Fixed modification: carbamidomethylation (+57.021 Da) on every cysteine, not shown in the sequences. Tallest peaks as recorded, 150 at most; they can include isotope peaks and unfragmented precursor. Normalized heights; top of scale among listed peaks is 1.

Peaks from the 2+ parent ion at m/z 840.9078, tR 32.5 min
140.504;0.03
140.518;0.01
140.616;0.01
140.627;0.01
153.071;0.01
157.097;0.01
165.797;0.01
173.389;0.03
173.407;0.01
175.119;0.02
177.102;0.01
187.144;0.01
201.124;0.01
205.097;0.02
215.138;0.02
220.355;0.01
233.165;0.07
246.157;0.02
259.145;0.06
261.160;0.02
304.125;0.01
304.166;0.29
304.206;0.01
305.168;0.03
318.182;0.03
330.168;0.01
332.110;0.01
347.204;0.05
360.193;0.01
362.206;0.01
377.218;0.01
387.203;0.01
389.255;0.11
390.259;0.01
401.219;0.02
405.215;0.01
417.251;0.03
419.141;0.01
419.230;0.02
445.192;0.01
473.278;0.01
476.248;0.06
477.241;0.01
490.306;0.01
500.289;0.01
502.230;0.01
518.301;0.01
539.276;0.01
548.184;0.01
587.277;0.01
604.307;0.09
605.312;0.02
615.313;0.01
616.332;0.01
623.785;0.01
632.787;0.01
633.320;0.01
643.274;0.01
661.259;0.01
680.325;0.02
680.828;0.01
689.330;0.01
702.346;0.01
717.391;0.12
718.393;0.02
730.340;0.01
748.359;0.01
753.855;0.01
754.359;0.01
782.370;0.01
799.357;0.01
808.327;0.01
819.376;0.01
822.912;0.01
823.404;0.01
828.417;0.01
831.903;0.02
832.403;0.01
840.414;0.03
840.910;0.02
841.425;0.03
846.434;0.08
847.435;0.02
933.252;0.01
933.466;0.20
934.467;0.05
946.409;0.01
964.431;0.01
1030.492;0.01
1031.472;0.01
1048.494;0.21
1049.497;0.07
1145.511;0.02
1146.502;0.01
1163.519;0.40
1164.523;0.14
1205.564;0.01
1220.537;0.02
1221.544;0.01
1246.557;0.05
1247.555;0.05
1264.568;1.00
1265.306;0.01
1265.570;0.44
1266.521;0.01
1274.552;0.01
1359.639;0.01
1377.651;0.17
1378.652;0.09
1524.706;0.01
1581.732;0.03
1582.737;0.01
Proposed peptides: {"VGFITDDSELQETAR": "99%"}
Modified residues: none | Calculated mass: 1679.8002 Da | Error: +0.5 ppm | From protein: Spermatogenesis-associated protein 20-like TRX domain-containing protein (FEAC_24480, A0A0D8FU97) | Protein positions: 551-565 | Residues whose order the peaks leave open: none
Interpreted peaks: y11 = 1264.568; y11+i = 1265.570; y10 = 1163.519; b3 = 304.166; y9 = 1048.494; y8 = 933.466; y12 = 1377.651; y10+i = 1164.523; y6 = 717.391; a4 = 389.255; y5 = 604.307; y12+i = 1378.652; y7 = 846.434; y9+i = 1049.497; int FI-CO = 233.165; y4 = 476.248; y11-H2O = 1246.557; y8+i = 934.467; y3 = 347.204; y11-H2O+i = 1247.555; y14 = 1581.732; int GFI = 318.182; b3+i = 305.168; b4 = 417.251; p-H2O^2 = 831.903; y6+i = 718.393; y10-H2O = 1145.511; y2 = 246.157; y5+i = 605.312; int GF = 205.097; y1 = 175.119; int IT = 215.138; p^2 = 840.910; int GFIT = 419.230; int FI = 261.160; y12-H2O^2 = 680.325; y7+i = 847.435; b7 = 748.359; y13-H2O^2 = 753.855; y14+i = 1582.737; a4+i = 390.259; b6 = 633.320; b5 = 518.301; y12^2 = 689.330; b9-H2O = 946.409; b5-H2O = 500.289; b2 = 157.097; p-H2O^2+i = 832.403; y5-NH3 = 587.277; int ITDD = 445.192; y13-H2O^2+i = 754.359; int GF-CO = 177.102; b9 = 964.431; y14-H2O^2 = 782.370; y9-NH3 = 1031.472; b7-H2O = 730.340; int ITD = 330.168; y12-H2O = 1359.639; int FIT = 362.206; y12-H2O^2+i = 680.828; int TDD = 332.110; b6-H2O = 615.313; y11^2 = 632.787; int IT-CO = 187.144; a5 = 490.306; y11-H2O^2 = 623.785; b11 = 1205.564; y7-H2O = 828.417; int TDDS = 419.141

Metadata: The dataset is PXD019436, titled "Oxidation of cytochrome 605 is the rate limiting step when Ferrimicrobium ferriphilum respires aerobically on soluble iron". The sample originates from Ferrimicrobium acidiphilum DSM 19497. Peptides were generated by digestion with trypsin. MS instrument: Orbitrap Fusion | fragmentation: HCD.